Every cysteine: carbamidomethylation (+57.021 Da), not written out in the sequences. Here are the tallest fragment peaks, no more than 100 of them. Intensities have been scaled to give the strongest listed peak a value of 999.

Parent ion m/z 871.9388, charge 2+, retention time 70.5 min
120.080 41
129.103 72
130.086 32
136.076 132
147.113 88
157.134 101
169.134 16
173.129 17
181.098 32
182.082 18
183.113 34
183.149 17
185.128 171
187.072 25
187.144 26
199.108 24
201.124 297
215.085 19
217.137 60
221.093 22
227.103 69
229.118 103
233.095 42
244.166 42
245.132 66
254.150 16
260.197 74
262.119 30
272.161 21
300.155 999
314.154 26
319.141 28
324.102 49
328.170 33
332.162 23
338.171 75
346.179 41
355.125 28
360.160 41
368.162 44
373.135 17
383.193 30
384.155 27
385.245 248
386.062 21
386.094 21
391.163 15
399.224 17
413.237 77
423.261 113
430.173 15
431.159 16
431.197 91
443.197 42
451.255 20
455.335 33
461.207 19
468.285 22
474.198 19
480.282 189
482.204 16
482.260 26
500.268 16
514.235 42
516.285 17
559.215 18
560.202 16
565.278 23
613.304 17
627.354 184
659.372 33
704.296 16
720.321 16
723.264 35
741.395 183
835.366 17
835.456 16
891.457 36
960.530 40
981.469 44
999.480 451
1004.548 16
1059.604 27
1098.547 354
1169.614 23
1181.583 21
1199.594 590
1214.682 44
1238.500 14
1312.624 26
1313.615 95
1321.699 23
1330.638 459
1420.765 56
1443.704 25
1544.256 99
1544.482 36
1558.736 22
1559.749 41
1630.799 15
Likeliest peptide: LADIMTVEENFGYLK
Probability: 99%
Competing matches: nothing close
Theoretical neutral mass: 1741.8597 Da; Precursor error: +1.9 ppm; Precursor neutral mass: 1741.863 Da
Peak annotations: 120.080: Imm-F, 129.103: y1-H2O+, 130.086: y1-NH3+, 136.076: Imm-Y, 147.113: y1+, 157.134: a2+, 173.129: TV-CO internal, 183.113: TV-H2O internal, 185.128: b2+, 187.072: AD internal, 201.124: TV internal, 215.085: MT-H2O internal, 217.137: IM-CO internal, 221.093: GY internal, 229.118: DI internal, 233.095: MT internal, 245.132: IM internal, 260.197: y2+, 262.119: NF internal, 272.161: a3+, 300.155: b3+, 314.154: MTV-H2O internal, 319.141: NFG internal, 328.170: IMT-H2O internal, 332.162: MTV internal, 346.179: IMT internal, 355.125: EEN-H2O internal, 360.160: DIM internal, 368.162: FGY internal, 373.135: EEN internal, 385.245: a4+, 391.163: ENF internal, 413.237: b4+, 423.261: y3+, 431.197: ADIM internal, 461.207: DIMT internal, 480.282: y4+, 482.204: NFGY internal, 627.354: y5+, 741.395: y6+, 981.469: y8-H2O+, 999.480: y8+, 1098.547: y9+, 1181.583: y10-H2O+, 1199.594: y10+, 1312.624: y11-H2O+, 1313.615: y11-NH3+, 1330.638: y11+, 1558.736: y13+, 1559.749: y13+ iso1

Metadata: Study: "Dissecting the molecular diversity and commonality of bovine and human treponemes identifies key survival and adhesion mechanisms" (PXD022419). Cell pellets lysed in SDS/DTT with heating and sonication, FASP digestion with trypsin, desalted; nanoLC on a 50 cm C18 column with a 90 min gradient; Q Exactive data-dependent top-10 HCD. Digestion of the proteins employed trypsin. For these measurements the instrument was Q Exactive.